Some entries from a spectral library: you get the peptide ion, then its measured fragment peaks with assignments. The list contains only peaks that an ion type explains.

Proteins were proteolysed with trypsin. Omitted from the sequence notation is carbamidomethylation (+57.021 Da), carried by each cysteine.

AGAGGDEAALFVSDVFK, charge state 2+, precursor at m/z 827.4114
120.081 Th, 77 = F immonium
129.066 Th, 17 = b2
129.102 Th, 37 = y1-18
130.087 Th, 13 = y1-17
147.113 Th, 41 = y1
185.128 Th, 11 = int(AL)
200.103 Th, 21 = b3
243.109 Th, 12 = int(GAGG)
257.125 Th, 10 = b4
294.181 Th, 47 = y2
301.114 Th, 16 = int(AGGD)
411.161 Th, 11 = b6-18
429.174 Th, 14 = b6
449.205 Th, 13 = int(FVSD)
540.205 Th, 22 = b7-18
595.307 Th, 63 = y5
611.240 Th, 19 = b8-18
694.375 Th, 57 = y6
841.448 Th, 100 = y7
954.530 Th, 85 = y8
1025.565 Th, 85 = y9
1096.609 Th, 63 = y10
1225.641 Th, 21 = y11
1454.716 Th, 17 = y14
Probability: 0.99

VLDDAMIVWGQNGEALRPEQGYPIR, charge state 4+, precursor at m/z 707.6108
136.076 Th, 56 = Y immonium
159.091 Th, 77 = W immonium
175.119 Th, 20 = y1
185.165 Th, 44 = a2
213.160 Th, 14 = b2
302.098 Th, 23 = int(DDA)
318.111 Th, 10 = int(DAM)
368.230 Th, 9 = y3-17
372.166 Th, 5 = int(WGQ)
385.256 Th, 5 = y3
415.182 Th, 6 = int(LDDA)
431.195 Th, 9 = int(DAMI)
433.138 Th, 13 = int(DDAM)
514.249 Th, 10 = b5
558.302 Th, 12 = y9^2
614.843 Th, 14 = y10^2
645.291 Th, 26 = b6
650.362 Th, 35 = y11^2
714.881 Th, 15 = y12^2
715.383 Th, 16 = y12^2+i
743.392 Th, 73 = y13^2
758.373 Th, 18 = b7
791.899 Th, 9 = y14-17^2
792.397 Th, 10 = y14-17^2+i
800.413 Th, 76 = y14^2
855.931 Th, 16 = y15-17^2
864.442 Th, 24 = y15^2
884.444 Th, 39 = y16-17^2
892.954 Th, 100 = y16^2
959.490 Th, 13 = y8
977.483 Th, 17 = y17-17^2
985.993 Th, 73 = y17^2
1035.530 Th, 26 = y18^2
1092.070 Th, 11 = y19^2
Probability: 0.99

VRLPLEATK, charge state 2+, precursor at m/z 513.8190
102.055 Th, 8 = E immonium
129.102 Th, 100 = y1-18
130.086 Th, 32 = y1-17
147.113 Th, 53 = y1
230.150 Th, 14 = y2-18
239.150 Th, 11 = b2-17
248.160 Th, 23 = y2
319.197 Th, 11 = y3
504.812 Th, 12 = precursor-18^2
579.396 Th, 13 = b5
680.444 Th, 9 = a6
708.439 Th, 52 = b6
779.477 Th, 33 = b7
852.528 Th, 11 = a8
862.512 Th, 8 = b8-18
880.522 Th, 15 = b8
Probability: 0.98

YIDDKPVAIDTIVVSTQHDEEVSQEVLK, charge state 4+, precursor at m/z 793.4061
129.102 Th, 54 = y1-18
136.076 Th, 85 = Y immonium
147.112 Th, 17 = y1
185.165 Th, 19 = int(IV-28)
199.071 Th, 14 = int(DT-18)
213.159 Th, 12 = int(IV)
216.097 Th, 9 = int(SQ)
217.082 Th, 12 = int(DT)
249.159 Th, 100 = a2
260.196 Th, 15 = y2
277.154 Th, 26 = b2
359.264 Th, 12 = y3
392.181 Th, 8 = b3
565.788 Th, 9 = b10^2
607.308 Th, 16 = b11-18^2
607.808 Th, 16 = b11-18^2+i
616.314 Th, 19 = b11^2
703.398 Th, 18 = y6
802.465 Th, 8 = y7
855.422 Th, 10 = y15-18^2
864.423 Th, 53 = y15^2
902.460 Th, 12 = b8
905.449 Th, 8 = y16-17^2
913.957 Th, 61 = y16^2
931.512 Th, 8 = y8
965.486 Th, 8 = y26^3
970.501 Th, 8 = y17^2
971.000 Th, 12 = y17^2+i
1015.543 Th, 14 = b9
1078.531 Th, 9 = y19^2
1130.570 Th, 8 = b10
1213.609 Th, 19 = b11-18
1231.620 Th, 23 = b11
Probability: 0.98